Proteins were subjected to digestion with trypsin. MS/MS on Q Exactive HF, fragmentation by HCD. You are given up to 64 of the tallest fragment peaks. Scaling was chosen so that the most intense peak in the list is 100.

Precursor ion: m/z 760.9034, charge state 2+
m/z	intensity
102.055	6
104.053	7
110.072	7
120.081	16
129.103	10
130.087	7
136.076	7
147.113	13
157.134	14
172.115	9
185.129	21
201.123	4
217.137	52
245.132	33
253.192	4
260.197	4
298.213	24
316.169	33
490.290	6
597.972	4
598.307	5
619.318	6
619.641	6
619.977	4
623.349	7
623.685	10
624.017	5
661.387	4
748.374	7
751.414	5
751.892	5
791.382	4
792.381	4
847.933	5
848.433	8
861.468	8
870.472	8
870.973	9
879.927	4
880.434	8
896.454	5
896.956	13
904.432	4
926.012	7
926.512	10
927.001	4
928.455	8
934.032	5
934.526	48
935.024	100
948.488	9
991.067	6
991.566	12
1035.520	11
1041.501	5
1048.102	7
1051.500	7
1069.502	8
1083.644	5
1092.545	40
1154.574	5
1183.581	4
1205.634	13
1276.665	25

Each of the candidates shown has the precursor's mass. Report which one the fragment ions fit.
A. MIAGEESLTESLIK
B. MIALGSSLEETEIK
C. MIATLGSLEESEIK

Pick B, MIALGSSLEETEIK. b and y ions matched: 6 for A, 11 for B and 6 for C.

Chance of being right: 90%
Peak assignments: 102.055 (imm(E)), 104.053 (imm(M)), 129.103 (y1-H2O), 130.087 (y1-NH3), 147.113 (y1), 217.137 (a2), 245.132 (b2), 260.197 (y2), 298.213 (internal IAL), 316.169 (b3), 490.290 (y4), 748.374 (y6), 751.892 (precursor-H2O++), 948.488 (y8), 1035.520 (y9), 1092.545 (y10), 1205.634 (y11), 1276.665 (y12)